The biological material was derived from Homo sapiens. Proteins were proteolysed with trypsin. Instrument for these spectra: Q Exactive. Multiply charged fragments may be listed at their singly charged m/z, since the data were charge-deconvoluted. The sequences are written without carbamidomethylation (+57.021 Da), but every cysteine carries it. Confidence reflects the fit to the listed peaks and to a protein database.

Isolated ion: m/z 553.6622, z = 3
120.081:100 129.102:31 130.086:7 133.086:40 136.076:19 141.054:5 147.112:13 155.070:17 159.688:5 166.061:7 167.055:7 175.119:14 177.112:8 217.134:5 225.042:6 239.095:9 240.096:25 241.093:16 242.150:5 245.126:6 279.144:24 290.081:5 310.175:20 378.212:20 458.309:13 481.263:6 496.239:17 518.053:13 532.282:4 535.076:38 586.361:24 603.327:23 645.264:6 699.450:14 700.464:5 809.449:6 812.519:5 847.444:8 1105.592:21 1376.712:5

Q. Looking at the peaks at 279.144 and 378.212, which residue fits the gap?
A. A gap of 99.068 fits valine (V), residue mass 99.068.

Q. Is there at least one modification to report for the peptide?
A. Yes, formylation on the N-terminus.

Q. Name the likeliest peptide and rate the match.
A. [+27.9949]-HLVPGAPFLLQALVR
Certainty: 0.85
Competing matches: something unlisted (0.15)

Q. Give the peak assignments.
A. Imm-F (120.081), b1 (166.061), y1 (175.119), int. PF-CO (217.134), int. LQ (242.150), int. PF (245.126), b2 (279.144), b3 (378.212), y4 (458.309), b5 (532.282), y5 (586.361), b6 (603.327), y6 (699.450), b8 (847.444)

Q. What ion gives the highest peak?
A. m/z 120.081: Imm-F, the immonium ion of phenylalanine.

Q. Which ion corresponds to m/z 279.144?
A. The ion observed at m/z 279.144 is b2. It represents the first 2 residues (HL), charge 1+.